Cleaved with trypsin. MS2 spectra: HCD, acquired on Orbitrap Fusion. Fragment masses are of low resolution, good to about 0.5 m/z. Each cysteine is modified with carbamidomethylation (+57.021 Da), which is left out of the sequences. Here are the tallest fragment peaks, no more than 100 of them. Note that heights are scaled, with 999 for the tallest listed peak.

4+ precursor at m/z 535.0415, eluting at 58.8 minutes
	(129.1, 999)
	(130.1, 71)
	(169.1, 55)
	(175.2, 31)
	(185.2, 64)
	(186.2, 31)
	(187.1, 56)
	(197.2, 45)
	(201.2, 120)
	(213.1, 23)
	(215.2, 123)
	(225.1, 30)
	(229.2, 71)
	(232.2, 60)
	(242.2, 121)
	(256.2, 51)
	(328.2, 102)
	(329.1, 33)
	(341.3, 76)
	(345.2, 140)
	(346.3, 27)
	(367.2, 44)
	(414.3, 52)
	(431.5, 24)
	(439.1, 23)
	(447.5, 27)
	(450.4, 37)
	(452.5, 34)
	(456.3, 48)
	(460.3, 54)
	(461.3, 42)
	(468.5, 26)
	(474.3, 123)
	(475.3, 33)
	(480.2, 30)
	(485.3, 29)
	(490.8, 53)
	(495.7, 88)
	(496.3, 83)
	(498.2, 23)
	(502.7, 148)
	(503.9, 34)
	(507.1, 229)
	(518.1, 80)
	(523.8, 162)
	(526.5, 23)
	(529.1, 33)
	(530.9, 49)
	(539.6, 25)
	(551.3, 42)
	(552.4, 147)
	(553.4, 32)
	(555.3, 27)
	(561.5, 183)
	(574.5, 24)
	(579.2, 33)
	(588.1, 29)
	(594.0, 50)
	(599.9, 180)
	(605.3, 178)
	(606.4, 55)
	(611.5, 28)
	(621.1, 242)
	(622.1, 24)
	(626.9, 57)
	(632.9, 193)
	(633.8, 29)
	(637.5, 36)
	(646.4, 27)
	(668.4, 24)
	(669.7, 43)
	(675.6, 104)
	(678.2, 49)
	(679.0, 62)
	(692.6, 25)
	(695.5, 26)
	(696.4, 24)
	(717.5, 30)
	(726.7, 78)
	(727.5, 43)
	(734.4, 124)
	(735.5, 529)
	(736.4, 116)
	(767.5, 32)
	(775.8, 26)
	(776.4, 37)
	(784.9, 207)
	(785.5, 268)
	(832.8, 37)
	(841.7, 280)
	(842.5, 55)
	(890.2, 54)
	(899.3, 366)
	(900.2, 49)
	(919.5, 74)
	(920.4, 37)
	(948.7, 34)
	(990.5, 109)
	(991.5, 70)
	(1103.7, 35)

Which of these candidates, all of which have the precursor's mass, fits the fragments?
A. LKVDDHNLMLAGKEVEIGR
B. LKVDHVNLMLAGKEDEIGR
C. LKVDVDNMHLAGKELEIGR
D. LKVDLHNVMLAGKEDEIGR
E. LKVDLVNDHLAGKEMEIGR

LKVDLVNDHLAGKEMEIGR, labeled E.

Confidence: 0.99
Identified fragments: 735.5 is y13^2, 899.3 is y16^2, 841.7 is y15^2, 621.1 is y11^2, 784.9 is y14^2, 632.9 is y17^3, 561.5 is y15^3, 599.9 is y16^3, 605.3 is y5, 523.8 is y14^3, 552.4 is y10^2, 345.2 is y3, 734.4 is y6, 215.2 is y2-NH3, 474.3 is y4, 242.2 is b2, 990.5 is y9, 675.6 is y18^3, 328.2 is y3-NH3, 495.7 is y9^2, 341.3 is b3, 919.5 is y8, 991.5 is y9 iso1, 232.2 is y2, 606.4 is y5 iso1, 920.4 is y8 iso1, 1103.7 is y10, 475.3 is y4 iso1, 175.2 is y1, 225.1 is b2-NH3, 668.4 is b6